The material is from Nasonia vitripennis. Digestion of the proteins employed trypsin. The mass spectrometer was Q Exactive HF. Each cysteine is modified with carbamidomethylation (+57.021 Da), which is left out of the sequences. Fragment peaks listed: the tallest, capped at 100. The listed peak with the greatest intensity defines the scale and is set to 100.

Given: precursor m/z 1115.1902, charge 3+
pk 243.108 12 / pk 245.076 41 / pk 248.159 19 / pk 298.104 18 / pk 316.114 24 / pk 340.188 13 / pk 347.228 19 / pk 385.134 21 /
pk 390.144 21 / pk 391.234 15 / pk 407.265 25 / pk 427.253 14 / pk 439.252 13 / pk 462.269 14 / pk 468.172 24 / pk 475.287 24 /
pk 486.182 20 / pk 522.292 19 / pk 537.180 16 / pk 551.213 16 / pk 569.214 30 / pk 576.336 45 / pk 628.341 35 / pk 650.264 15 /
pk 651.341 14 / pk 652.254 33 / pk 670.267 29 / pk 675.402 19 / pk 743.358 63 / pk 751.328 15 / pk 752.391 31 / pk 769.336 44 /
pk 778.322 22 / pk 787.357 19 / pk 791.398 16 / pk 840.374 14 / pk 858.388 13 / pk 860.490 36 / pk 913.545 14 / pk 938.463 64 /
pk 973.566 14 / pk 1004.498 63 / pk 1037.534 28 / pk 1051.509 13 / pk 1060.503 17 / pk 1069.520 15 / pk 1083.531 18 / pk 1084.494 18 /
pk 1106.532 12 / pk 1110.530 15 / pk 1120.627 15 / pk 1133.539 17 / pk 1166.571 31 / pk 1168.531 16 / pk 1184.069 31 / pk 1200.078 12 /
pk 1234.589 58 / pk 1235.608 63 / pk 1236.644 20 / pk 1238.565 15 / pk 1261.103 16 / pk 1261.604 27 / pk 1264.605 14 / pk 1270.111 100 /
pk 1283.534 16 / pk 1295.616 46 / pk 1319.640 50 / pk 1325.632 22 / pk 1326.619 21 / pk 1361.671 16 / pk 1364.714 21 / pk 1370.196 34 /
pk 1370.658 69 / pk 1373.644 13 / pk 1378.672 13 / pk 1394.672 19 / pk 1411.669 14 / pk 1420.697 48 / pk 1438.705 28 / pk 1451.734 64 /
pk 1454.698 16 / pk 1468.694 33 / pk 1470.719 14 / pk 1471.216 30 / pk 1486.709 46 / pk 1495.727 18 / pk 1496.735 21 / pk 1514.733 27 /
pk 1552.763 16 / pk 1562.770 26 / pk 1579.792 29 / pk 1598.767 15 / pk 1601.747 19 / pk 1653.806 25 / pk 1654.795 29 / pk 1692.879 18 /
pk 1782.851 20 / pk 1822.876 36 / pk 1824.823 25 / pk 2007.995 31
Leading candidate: EDASTTTVATTEEPKEGTTVEEVWTEDFLK
P(correct): 0.99
Close rivals: -
Molecular formula: C144H223N33O58
Calculated mass: 3342.5515 Da
Precursor mass error: -0.8 ppm
Cleavages seen: 22 of 29
Measured neutral mass: 3342.549 Da
Residues whose order the peaks leave open: E1-D2, P14-K15, G17-T18, F28-K30
Annotation:
- 1270.111: y22^2+
- 938.463: y7
- 1004.498: y17^2+
- 1234.589: y21^2+
- 1319.640: y23^2+
- 1420.697: y25^2+
- 1295.616: y10
- 245.076: b2
- 1166.571: y9
- 752.391: y6
- 1184.069: y20^2+
- 2007.995: y17
- 1471.216: y26^2+
- 1037.534: y8
- 1261.604: y22-NH3^2+
- 1514.733: y27^2+
- 407.265: y3
- 1653.806: y14
- 316.114: b3
- 385.134: b4-H2O
- 1496.735: y12 M+1
- 486.182: b5-H2O
- 1782.851: y15
- 522.292: y4
- 787.357: b8-H2O
- 1394.672: y11
- 298.104: b3-H2O
- 1495.727: y12
- 1133.539: y19^2+
- 1060.503: y18-NH3^2+
- 1361.671: y24-NH3^2+
- 1261.103: y22-H2O^2+
- 1598.767: y29-H2O^2+
- 651.341: y5
- 1411.669: y25-H2O^2+
- 858.388: b9-H2O